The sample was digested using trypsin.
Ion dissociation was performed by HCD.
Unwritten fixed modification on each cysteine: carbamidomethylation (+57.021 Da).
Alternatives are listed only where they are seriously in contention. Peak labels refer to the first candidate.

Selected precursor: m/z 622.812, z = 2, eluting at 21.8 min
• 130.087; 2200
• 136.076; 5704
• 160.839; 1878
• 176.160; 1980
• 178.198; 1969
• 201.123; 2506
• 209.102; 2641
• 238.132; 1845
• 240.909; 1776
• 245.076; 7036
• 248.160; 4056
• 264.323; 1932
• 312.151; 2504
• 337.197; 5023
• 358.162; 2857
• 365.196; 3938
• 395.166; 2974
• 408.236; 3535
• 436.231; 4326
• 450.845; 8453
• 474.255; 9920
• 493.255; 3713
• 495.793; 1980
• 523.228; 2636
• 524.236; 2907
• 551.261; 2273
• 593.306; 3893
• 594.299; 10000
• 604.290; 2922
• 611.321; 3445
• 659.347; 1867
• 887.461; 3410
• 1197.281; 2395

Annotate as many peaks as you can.
* 130.087 = y1-NH3+
* 136.076 = Y immonium
* 245.076 = b2+
* 248.160 = y2+
* 358.162 = b3+
* 474.255 = y4+
* 593.306 = y5-H2O+
* 887.461 = y7+

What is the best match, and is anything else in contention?
EDIYIHPETK (0.99)

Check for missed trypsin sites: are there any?
Count: 0.

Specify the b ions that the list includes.
b2 and b3.

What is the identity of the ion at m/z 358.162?
It is b3+ at m/z 358.162: the first 3 residues (EDI), charge 1+.